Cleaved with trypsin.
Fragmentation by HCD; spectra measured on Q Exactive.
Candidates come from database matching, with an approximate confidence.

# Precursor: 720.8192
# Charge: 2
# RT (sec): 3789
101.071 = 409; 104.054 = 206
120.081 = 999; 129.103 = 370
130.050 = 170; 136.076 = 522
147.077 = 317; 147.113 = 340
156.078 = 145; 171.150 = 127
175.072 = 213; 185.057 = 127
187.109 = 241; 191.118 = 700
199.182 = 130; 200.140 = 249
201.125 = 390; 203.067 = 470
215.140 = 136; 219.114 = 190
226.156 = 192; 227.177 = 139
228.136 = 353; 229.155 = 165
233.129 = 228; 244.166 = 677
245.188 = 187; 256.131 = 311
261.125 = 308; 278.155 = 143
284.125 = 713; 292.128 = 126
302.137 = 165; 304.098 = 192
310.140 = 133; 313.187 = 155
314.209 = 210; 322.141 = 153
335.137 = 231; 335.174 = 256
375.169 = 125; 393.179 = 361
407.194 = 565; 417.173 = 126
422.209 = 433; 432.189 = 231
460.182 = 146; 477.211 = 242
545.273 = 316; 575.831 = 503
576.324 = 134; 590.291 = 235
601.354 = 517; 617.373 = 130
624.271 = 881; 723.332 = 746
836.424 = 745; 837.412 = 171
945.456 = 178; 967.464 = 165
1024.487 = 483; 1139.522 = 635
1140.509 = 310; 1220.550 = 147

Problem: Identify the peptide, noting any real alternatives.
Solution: DSVDGMLVSDGSMK
Match probability: 99%

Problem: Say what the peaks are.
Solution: 104.054 M immonium; 129.103 y1-18; 147.113 y1; 175.072 a2; 185.057 b2-18; 203.067 b2; 261.125 y2-17; 278.155 y2; 284.125 b3-18; 302.137 b3; 304.098 int(DGM); 422.209 y4; 624.271 y6; 723.332 y7; 836.424 y8; 967.464 y9; 1024.487 y10; 1139.522 y11

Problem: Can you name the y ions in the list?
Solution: y1, y2, y4, y6, y7, y8, y9, y10 and y11.

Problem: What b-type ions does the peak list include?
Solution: b2 and b3.